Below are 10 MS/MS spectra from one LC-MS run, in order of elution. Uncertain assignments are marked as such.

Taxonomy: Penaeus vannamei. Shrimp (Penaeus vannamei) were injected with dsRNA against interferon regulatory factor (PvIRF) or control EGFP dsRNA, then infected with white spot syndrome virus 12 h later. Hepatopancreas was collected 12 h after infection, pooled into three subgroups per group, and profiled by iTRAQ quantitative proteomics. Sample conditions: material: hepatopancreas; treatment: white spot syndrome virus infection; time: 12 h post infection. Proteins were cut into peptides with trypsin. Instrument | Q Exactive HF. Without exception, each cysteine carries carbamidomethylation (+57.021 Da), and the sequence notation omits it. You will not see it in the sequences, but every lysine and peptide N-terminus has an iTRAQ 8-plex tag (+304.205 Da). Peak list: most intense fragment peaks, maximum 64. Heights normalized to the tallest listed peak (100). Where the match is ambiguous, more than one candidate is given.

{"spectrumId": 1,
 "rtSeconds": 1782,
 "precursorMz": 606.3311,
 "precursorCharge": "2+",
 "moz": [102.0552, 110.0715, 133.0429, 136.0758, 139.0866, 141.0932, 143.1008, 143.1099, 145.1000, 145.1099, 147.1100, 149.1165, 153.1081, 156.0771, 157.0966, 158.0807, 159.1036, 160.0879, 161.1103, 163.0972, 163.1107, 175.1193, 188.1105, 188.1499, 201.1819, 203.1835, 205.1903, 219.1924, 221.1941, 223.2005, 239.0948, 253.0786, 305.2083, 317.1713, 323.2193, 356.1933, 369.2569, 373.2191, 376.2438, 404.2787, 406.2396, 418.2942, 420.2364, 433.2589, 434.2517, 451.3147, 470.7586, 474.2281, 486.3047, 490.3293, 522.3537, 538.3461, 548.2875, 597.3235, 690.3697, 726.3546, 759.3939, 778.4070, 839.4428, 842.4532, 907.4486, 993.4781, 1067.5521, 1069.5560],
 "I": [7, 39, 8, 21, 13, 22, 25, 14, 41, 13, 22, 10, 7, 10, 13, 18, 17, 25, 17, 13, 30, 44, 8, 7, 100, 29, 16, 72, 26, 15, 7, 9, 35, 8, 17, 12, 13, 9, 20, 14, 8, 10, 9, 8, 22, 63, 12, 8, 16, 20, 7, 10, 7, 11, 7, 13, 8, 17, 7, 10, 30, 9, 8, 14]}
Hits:
- EYELPTR [0.90]
Fragment assignments: 175.1193 y1+, 373.2191 y3+, 486.3047 y4+, 778.4070 y6+, 434.2517 b1+, 597.3235 b2+, 726.3546 b3+, 839.4428 b4+, 356.1933 y3-NH3+, 102.0552 imm E, 136.0758 imm Y

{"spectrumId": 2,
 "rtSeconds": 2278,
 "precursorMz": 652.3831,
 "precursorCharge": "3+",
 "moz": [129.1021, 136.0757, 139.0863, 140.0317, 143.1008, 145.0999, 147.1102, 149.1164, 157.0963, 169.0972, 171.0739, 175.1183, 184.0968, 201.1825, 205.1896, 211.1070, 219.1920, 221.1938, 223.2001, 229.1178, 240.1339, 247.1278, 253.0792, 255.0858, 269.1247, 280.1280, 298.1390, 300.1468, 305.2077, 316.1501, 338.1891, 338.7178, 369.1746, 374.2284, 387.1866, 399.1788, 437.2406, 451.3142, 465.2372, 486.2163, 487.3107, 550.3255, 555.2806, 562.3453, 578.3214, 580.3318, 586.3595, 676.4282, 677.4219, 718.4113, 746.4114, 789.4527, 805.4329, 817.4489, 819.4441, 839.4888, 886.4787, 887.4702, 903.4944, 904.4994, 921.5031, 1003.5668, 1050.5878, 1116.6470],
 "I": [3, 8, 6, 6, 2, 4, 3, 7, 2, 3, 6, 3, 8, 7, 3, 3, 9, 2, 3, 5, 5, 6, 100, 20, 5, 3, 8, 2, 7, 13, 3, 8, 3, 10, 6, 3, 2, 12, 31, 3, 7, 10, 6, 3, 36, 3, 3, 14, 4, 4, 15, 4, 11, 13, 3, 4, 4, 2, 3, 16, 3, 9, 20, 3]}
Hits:
- GLSGGEVVIYPQK [0.99]
Fragment assignments: 451.3142 y1+, 676.4282 y3+, 338.7178 y3++, 839.4888 y4+, 562.3453 b3+, 805.4329 b6+, 904.4994 b7+, 1003.5668 b8+, 1116.6470 b9+, 886.4787 b7-H2O+, 136.0757 imm Y

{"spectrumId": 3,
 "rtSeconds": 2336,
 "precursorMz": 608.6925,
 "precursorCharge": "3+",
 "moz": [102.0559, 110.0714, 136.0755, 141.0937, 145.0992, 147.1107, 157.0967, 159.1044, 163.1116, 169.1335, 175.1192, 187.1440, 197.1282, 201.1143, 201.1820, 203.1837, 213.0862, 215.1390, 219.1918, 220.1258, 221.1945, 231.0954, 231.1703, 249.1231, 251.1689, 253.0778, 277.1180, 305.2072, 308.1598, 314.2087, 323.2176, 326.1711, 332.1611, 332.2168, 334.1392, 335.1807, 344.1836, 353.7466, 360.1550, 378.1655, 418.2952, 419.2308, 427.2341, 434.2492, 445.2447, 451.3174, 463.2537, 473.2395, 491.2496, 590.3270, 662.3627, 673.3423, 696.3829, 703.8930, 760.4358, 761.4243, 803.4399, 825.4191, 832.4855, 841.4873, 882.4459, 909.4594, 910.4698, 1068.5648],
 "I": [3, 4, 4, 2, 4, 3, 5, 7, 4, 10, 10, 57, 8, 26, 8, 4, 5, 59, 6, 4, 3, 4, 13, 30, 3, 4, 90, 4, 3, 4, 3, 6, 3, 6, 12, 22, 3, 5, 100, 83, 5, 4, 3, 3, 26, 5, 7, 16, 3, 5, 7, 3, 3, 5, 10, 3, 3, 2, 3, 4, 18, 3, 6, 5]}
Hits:
- LLEAEEEVRK [0.45]
Fragment assignments: 451.3174 y1+, 353.7466 y3++, 703.8930 y9++, 418.2952 b1+, 102.0559 imm E

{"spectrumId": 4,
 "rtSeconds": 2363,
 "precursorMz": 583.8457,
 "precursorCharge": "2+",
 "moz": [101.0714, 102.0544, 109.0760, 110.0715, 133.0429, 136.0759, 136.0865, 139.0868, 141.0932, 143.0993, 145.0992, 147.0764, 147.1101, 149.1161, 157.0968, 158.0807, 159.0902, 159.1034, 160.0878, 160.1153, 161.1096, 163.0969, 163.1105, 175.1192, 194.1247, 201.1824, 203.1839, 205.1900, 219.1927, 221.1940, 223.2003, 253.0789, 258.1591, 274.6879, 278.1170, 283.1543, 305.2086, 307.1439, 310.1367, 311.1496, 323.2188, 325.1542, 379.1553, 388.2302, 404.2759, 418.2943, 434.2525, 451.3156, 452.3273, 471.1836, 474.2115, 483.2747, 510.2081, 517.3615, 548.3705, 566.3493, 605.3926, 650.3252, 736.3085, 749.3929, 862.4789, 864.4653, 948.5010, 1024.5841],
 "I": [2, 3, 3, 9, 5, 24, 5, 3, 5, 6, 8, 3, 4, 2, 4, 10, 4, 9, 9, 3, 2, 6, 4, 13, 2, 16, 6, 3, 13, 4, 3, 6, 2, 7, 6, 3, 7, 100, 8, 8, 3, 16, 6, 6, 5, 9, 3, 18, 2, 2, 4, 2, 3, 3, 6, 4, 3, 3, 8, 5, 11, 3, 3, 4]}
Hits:
- LVFDNVR [0.90]
Fragment assignments: 175.1192 y1+, 388.2302 y3+, 650.3252 y5+, 749.3929 y6+, 418.2943 b1+, 517.3615 b2+

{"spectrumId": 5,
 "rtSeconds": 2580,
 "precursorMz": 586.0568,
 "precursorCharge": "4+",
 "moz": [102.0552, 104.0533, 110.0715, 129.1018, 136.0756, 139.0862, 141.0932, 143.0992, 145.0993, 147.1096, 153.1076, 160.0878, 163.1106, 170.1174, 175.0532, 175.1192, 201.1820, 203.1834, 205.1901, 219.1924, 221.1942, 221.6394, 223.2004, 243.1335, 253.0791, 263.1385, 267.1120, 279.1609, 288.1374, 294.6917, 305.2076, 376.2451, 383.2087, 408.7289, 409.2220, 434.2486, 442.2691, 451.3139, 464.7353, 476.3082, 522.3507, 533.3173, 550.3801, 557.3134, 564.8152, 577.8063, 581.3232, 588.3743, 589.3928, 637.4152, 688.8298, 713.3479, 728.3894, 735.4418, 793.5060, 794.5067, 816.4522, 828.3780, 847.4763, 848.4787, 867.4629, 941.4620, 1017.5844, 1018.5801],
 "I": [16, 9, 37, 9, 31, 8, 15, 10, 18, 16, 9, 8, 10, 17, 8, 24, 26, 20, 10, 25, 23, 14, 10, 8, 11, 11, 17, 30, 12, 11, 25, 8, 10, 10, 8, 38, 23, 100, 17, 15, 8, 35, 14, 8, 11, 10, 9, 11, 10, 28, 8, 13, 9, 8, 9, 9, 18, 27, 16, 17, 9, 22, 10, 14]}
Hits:
- HIEEDLYDGMVFHK [0.90]
Fragment assignments: 451.3139 y1+, 588.3743 y2+, 294.6917 y2++, 735.4418 y3+, 442.2691 b1+, 221.6394 b1++, 464.7353 b5++, 688.8298 b9++, 941.4620 y13-H2O++, 288.1374 int. GMV, 102.0552 imm E, 104.0533 imm M, 110.0715 imm H, 136.0756 imm Y

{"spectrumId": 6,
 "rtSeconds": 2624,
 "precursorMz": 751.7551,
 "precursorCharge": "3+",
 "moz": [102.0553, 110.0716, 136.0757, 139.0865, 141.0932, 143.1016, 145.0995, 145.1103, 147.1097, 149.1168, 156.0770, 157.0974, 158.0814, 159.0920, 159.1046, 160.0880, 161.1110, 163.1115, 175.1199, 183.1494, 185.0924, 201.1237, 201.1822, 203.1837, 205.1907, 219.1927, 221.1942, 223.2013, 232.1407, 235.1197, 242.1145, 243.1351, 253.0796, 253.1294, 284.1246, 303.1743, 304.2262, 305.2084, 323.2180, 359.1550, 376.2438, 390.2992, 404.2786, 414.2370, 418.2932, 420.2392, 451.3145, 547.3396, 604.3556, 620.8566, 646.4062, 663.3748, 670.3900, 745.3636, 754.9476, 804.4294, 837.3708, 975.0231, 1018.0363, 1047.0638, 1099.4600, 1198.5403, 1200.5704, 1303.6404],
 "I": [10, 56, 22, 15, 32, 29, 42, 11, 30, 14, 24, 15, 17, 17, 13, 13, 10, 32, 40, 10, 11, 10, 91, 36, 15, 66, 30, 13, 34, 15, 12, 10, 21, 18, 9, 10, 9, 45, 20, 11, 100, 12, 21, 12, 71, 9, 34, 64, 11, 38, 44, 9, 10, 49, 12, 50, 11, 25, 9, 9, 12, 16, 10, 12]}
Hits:
- LEVPGEFKPTWEGR [0.90]
Fragment assignments: 175.1199 y1+, 232.1407 y2+, 745.3636 y6+, 804.4294 y11++, 418.2932 b1+, 547.3396 b2+, 646.4062 b3+, 754.9476 b8++, 390.2992 a1+, 284.1246 int. PGE, 102.0553 imm E, 159.0920 imm W

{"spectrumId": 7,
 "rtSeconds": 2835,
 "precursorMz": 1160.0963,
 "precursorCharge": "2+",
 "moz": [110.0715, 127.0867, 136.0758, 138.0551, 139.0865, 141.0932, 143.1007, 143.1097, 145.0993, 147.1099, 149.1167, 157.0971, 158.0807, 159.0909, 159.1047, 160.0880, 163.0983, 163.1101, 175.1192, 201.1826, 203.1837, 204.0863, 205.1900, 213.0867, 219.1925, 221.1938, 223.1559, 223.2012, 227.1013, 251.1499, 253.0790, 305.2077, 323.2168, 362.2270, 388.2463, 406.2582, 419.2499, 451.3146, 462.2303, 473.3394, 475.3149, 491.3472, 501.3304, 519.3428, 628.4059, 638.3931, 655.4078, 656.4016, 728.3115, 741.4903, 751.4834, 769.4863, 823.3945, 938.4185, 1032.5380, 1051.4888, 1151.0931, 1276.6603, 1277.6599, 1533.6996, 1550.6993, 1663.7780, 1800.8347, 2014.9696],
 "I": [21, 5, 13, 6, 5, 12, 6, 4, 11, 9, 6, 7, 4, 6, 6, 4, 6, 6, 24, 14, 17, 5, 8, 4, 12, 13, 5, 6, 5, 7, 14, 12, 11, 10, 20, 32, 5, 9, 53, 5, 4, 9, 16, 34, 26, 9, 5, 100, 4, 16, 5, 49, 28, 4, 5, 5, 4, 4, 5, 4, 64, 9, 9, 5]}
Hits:
- TIHIPSGEELDVFDASER [0.99]
Fragment assignments: 175.1192 y1+, 462.2303 y4+, 823.3945 y7+, 938.4185 y8+, 1550.6993 y14+, 1663.7780 y15+, 1800.8347 y16+, 406.2582 b1+, 519.3428 b2+, 656.4016 b3+, 769.4863 b4+, 501.3304 b2-H2O+, 638.3931 b3-H2O+, 491.3472 a2+, 628.4059 a3+, 741.4903 a4+, 1151.0931 precursor-H2O++, 223.1559 int. IH-CO, 251.1499 int. IH, 110.0715 imm H

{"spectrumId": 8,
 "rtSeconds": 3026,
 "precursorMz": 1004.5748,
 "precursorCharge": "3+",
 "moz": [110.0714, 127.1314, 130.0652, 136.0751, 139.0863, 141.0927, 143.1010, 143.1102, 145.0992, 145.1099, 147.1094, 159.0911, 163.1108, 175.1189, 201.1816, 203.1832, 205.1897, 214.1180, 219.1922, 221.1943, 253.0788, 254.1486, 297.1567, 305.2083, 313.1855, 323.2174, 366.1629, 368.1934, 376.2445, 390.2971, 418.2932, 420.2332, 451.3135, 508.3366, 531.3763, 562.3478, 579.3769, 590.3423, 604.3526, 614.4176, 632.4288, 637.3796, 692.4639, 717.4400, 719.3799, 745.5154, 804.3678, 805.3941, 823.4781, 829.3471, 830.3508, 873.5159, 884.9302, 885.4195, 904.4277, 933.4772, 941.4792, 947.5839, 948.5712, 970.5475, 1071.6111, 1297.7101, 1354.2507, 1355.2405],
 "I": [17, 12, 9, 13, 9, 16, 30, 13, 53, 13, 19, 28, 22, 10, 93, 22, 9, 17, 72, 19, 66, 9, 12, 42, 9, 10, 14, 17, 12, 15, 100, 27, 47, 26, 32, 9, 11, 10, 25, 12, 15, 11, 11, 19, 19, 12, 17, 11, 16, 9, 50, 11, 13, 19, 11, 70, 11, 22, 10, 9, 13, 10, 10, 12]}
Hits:
- IITIGYGEDKEITFSVEGK [0.99]
Fragment assignments: 451.3135 y1+, 508.3366 y2+, 637.3796 y3+, 823.4781 y5+, 970.5475 y6+, 1071.6111 y7+, 873.5159 y10++, 1297.7101 y18++, 418.2932 b1+, 531.3763 b2+, 632.4288 b3+, 745.5154 b4+, 614.4176 b3-H2O+, 947.5839 b6-H2O+, 390.2971 a1+, 136.0751 imm Y

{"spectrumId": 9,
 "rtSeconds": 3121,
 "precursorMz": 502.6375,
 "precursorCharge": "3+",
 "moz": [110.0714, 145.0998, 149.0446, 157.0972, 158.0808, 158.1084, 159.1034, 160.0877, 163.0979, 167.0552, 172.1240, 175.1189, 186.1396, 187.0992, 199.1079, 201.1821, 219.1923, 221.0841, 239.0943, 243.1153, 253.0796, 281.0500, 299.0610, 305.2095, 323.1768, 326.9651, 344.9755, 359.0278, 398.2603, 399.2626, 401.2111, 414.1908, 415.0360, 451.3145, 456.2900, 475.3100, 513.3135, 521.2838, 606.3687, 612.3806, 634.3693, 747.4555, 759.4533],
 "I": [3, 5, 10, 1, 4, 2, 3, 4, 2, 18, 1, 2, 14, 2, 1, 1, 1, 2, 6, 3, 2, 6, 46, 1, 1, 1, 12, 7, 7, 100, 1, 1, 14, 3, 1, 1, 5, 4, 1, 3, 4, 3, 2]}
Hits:
- SEILFVGPLAR [0.90]
Fragment assignments: 175.1189 y1+, 456.2900 y4+, 513.3135 y5+, 612.3806 y6+, 759.4533 y7+, 521.2838 b2+, 634.3693 b3+, 747.4555 b4+, 606.3687 a3+, 305.2095 cleaved tag

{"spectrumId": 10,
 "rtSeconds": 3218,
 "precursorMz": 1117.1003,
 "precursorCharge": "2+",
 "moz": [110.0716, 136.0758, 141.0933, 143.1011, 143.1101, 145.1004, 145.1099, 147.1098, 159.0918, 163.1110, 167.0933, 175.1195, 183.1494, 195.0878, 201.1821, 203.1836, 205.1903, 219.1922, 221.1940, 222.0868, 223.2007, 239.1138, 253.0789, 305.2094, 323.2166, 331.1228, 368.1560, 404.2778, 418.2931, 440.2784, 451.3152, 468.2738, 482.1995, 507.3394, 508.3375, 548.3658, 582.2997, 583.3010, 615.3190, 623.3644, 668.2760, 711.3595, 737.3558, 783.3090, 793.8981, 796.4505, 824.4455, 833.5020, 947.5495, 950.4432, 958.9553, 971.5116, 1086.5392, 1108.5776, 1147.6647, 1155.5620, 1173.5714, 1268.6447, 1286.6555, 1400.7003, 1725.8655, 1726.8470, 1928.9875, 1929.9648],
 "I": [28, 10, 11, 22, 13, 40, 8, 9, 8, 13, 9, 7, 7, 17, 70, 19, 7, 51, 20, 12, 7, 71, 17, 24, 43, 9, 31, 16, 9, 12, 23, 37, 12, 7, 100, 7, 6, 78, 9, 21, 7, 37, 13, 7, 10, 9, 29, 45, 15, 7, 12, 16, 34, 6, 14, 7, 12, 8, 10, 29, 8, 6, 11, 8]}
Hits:
- YDQLFDSLNPIDGK [0.99]
Fragment assignments: 451.3152 y1+, 508.3375 y2+, 623.3644 y3+, 833.5020 y5+, 947.5495 y6+, 1147.6647 y8+, 468.2738 b1+, 583.3010 b2+, 711.3595 b3+, 824.4455 b4+, 971.5116 b5+, 1086.5392 b6+, 1173.5714 b7+, 1286.6555 b8+, 1400.7003 b9+, 1725.8655 b12+, 1155.5620 b7-H2O+, 1268.6447 b8-H2O+, 440.2784 a1+, 796.4505 a4+, 1108.5776 precursor-NH3++, 136.0758 imm Y, 305.2094 cleaved tag